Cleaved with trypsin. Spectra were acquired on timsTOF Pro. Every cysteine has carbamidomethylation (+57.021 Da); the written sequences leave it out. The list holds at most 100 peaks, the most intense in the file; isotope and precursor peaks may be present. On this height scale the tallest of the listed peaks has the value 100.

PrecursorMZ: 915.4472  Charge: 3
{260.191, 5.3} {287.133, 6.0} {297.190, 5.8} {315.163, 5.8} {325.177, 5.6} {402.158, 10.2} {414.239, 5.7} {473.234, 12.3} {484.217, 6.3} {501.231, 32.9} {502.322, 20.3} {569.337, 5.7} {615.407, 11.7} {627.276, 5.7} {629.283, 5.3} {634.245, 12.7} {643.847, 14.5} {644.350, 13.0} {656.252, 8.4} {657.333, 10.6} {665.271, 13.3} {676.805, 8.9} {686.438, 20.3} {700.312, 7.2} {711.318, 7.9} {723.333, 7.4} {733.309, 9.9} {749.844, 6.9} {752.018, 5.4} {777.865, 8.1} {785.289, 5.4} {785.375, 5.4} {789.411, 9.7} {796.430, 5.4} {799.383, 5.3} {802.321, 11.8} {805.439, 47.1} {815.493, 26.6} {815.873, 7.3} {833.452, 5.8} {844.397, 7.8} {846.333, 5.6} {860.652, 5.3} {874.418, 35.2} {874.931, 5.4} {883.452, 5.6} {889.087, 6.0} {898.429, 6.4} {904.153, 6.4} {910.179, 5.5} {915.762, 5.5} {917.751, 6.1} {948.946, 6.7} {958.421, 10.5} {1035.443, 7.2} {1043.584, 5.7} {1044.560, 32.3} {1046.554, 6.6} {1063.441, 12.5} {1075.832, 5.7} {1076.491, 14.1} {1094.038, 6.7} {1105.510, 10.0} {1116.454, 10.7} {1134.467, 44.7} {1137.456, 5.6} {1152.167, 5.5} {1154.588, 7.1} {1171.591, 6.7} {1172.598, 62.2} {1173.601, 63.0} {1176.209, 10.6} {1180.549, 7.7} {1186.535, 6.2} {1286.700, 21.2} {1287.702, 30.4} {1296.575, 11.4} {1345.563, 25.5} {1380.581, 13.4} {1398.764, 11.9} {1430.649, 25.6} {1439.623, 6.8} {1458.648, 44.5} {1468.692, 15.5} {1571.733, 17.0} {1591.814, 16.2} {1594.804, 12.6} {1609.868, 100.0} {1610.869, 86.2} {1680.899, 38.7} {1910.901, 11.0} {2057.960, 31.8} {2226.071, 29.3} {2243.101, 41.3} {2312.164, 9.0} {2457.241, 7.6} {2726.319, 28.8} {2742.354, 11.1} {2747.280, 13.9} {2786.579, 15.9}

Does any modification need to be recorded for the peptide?
The answer is no.

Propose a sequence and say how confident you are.
DATNVGDEGGFAPNILEDNEALELLK (prob. 90%); alternatively DATNVGDEGGFAPNILENNEALELLK at M+1 (prob. 5%)
Different peptides fit this precursor.

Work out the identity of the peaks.
287.133,internal ATN
402.158,b4
473.234,a5
501.231,b5
502.322,y4
615.407,y5
643.847,y11^2
644.350,y11^2 M+1
656.252,b7-17
686.438,y6
785.289,b8-17
802.321,b8
815.493,y7
1035.443,a11
1044.560,y9
1063.441,b11
1094.038,y20^2
1116.454,b12-18
1134.467,b12
1173.601,y10
1286.700,y11
1287.702,y11 M+1
1345.563,b14
1430.649,a15
1458.648,b15
1571.733,b16
2226.071,y21-18
2457.241,y23